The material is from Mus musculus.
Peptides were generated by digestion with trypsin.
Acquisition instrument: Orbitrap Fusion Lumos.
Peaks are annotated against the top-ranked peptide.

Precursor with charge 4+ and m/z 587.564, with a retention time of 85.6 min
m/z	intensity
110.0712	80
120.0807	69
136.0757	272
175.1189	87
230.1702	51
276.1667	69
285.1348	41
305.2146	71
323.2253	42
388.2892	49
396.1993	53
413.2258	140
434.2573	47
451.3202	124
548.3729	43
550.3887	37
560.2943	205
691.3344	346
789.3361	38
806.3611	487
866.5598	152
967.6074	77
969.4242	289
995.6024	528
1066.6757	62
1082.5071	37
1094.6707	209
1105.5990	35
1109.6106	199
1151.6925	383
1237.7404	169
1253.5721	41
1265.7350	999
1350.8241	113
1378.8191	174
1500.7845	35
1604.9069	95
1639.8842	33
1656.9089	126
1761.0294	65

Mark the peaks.
175.12 is y1 | 276.17 is y2 | 413.23 is y3 | 560.29 is y4 | 691.33 is y5 | 806.36 is y6 | 969.42 is y7 | 1082.51 is y8 | 1253.57 is y10 | 434.26 is b1 | 866.56 is b2 | 995.60 is b3 | 1094.67 is b4 | 1151.69 is b5 | 1265.74 is b6 | 1378.82 is b7 | 1656.91 is b9 | 396.20 is y3-NH3 | 789.34 is y6-NH3 | 1639.88 is b9-NH3 | 967.61 is a3 | 1066.68 is a4 | 1237.74 is a6 | 1350.82 is a7 | 285.13 is internal FH | 110.07 is imm H | 120.08 is imm F | 136.08 is imm Y | 305.21 is whole tag

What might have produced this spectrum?
[TMTpro]-EK[TMTpro]EVGNLYDMFHTR
Probability correct: 99%
Runners-up: none found

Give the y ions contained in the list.
y1, y2, y3, y4, y5, y6, y7, y8 and y10.